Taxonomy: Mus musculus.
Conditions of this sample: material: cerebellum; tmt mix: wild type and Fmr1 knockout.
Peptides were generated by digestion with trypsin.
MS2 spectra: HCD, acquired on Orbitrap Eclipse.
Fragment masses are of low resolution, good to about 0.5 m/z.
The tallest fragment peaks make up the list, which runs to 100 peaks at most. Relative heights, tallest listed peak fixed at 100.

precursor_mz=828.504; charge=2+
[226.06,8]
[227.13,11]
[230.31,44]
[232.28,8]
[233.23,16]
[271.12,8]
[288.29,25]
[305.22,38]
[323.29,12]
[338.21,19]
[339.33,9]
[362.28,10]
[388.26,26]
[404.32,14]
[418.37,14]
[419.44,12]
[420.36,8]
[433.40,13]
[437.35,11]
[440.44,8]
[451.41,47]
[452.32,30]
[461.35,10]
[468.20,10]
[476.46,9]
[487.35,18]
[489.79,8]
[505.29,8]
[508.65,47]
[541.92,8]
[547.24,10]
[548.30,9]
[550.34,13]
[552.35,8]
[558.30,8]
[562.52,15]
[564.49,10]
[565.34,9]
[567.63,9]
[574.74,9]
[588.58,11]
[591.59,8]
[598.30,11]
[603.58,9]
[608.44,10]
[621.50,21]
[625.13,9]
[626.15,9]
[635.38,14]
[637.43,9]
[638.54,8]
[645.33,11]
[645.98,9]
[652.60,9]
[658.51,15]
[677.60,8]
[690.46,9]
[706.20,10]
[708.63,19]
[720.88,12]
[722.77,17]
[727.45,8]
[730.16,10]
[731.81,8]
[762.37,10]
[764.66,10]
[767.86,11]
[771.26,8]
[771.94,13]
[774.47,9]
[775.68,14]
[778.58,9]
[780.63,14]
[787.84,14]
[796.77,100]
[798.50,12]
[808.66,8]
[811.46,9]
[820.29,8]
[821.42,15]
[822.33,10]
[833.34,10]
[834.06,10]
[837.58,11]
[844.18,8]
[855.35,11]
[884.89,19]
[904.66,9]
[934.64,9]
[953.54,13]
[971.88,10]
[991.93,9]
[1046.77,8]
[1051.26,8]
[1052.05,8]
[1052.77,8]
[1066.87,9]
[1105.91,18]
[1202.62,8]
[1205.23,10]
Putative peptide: [TMTpro]-M[Oxidation]VGNLLSLGK[TMTpro] [near certain, 99%]
Modifications: a TMTpro tag on the N-terminus, oxidation on M1 and a TMTpro tag on K10 | Molecular formula: C61[13C]14H132N14[15N]4O20S | Calculated monoisotopic mass: 1654.9937 Da | Intensity explained: 14% | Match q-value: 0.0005 | Protein: F-box only protein 21 (Fbxo21, Q8VDH1) | Taxon: Mus musculus | Residues the ladder does not order: M1-V2
What each peak is:
y1-H2O+: 433.40
y1+: 451.41
y2+: 508.65
b3+: 608.44
y3+: 621.50
y4+: 708.63
y6+: 934.64
y8+: 1105.91